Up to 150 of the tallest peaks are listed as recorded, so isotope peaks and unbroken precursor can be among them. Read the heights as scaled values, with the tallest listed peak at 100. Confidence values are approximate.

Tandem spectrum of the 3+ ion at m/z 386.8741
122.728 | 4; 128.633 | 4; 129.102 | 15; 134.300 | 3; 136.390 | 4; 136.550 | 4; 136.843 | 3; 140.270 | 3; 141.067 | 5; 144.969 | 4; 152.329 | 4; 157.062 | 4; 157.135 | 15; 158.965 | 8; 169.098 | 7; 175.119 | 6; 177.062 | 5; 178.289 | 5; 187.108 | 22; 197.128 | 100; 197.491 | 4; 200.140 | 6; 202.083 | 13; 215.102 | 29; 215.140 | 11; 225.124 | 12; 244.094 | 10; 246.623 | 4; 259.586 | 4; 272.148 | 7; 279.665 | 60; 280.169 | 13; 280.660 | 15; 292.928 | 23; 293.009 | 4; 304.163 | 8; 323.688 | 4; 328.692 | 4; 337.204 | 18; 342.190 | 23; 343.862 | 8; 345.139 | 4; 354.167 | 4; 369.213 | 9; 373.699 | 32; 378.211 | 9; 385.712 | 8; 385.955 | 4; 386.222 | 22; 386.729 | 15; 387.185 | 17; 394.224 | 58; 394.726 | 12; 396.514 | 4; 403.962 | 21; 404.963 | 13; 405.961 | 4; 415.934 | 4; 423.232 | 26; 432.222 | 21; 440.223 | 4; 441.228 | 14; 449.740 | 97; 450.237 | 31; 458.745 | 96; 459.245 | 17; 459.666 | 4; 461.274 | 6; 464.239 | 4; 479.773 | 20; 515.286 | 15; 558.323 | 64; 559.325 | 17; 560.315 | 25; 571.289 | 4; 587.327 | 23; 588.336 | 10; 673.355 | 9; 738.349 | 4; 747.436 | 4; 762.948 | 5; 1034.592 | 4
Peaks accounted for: 449.740 (y7-H2O(2+)), 458.745 (y7(2+)), 394.224 (y6(2+)), 560.315 (y4), 432.222 (y3), 337.204 (y5(2+)), 459.245 (y7(2+) iso1), 280.660 (y4(2+)), 515.286 (y8(2+)), 394.726 (y6(2+) iso1), 225.124 (b2-H2O), 215.140 (a2), 304.163 (y2), 343.862 (y8(3+)), 272.148 (y4-NH3(2+)), 175.119 (y1), 354.167 (b3-H2O), 328.692 (y5-NH3(2+))
Best candidate: ELENIKQER, confident
PTMs: none; Calculated mass: 1157.6041 Da; Precursor error: -3.1 ppm; Explained intensity: 34%; Bonds covered: 8 of 8; Taxon: Schizosaccharomyces pombe; Precursor neutral mass: 1157.600 Da

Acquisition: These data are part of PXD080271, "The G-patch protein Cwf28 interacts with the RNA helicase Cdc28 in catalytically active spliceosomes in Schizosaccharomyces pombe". Sample source (organism): Schizosaccharomyces pombe. The sample: strain: h- cwf28-TAP::KanMX4; genotype: Cwf28 C-terminally TAP-tagged; material: tandem affinity purification eluate from cells; treatment: bait: Cwf28-TAP; medium: YE + 5S, 32 °C; extract: tandem affinity purification, tryptic digest. enzyme=trypsin. Which instrument and fragmentation? LTQ Orbitrap Elite and HCD.